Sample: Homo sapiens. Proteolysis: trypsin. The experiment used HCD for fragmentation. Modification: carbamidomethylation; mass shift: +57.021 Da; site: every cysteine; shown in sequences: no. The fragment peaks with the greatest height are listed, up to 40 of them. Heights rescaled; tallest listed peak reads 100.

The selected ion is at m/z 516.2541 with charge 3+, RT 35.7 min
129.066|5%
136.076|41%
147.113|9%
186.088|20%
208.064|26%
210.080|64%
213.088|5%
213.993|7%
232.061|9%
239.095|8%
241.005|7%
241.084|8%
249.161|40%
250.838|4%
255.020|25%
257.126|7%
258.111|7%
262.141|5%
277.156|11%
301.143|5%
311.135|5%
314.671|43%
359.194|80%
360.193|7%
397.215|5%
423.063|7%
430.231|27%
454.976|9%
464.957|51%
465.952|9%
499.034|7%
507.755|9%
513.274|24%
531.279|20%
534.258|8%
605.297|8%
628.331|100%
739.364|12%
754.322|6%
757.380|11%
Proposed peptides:
* YLEGAAGQQ(+0.98)PTAPDK: 85%
* YLEGAAGQ(+0.98)QPTAPDK: 10%
PTMs: deamidation on Q9
Formula: C67H103N17O25
Theoretical neutral mass: 1545.7311 Da
Explained intensity: 63%
Residues the ladder does not order: Y1-L2, E3-A5, G7-Q8
Peak assignments under the best match:
y1	147.113
y2	262.141
y3	359.194
y4	430.231
y5	531.279
y6	628.331
y6++	314.671
y7	757.380
b2	277.156
b5	534.258
b6	605.297
y5-H2O	513.274
y7-H2O	739.364
a2	249.161
int GA	129.066
int GQ	186.088
int PD	213.088
int AGQ	257.126
int QQ(+0.98)	258.111
imm(Y)	136.076